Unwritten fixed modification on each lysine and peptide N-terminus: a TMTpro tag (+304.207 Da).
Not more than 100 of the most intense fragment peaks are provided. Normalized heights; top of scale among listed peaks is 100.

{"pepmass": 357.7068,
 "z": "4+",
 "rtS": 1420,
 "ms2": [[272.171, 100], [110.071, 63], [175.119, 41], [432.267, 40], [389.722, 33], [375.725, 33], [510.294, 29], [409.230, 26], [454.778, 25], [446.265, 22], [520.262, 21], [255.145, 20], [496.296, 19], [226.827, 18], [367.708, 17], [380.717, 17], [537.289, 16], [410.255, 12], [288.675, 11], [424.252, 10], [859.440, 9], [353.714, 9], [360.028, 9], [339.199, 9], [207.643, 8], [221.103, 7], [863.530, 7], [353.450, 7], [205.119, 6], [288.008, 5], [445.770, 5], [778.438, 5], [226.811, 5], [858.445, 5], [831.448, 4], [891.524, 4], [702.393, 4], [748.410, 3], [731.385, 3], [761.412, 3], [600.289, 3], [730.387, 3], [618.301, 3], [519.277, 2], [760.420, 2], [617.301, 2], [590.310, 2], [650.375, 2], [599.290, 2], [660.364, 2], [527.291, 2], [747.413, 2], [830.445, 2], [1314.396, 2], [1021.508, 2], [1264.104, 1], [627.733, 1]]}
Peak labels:
| m/z | ion |
|---|---|
| 175.119 | y1 |
| 272.171 | y2 |
| 409.230 | y3 |
| 205.119 | y3(2+) |
| 537.289 | y4 |
| 650.375 | y5 |
| 288.675 | b2(2+) |
| 339.199 | b3(2+) |
| 778.438 | b4 |
| 389.722 | b4(2+) |
| 891.524 | b5 |
| 446.265 | b5(2+) |
| 510.294 | b6(2+) |
| 255.145 | y2-NH3 |
| 519.277 | y4-H2O |
| 520.262 | y4-NH3 |
| 660.364 | b3-NH3 |
| 760.420 | b4-H2O |
| 761.412 | b4-NH3 |
| 380.717 | b4-H2O(2+) |
| 863.530 | a5 |
| 353.450 | p-NH3(4+) |
| 110.071 | immonium H |
Best hit: RDTTLQHPR (confident)
Molecular formula: C54[13C]7H103N19[15N]2O18 | Precursor error: +1.1 ppm | Intensity explained: 62% | Bond coverage: 7 of 8 | Observed mass: 1426.798 Da | Residues the ladder does not order: R1-D2

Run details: The protein sample was treated with trypsin for digestion. The mass spectrometer used for acquisition was Orbitrap Fusion Lumos.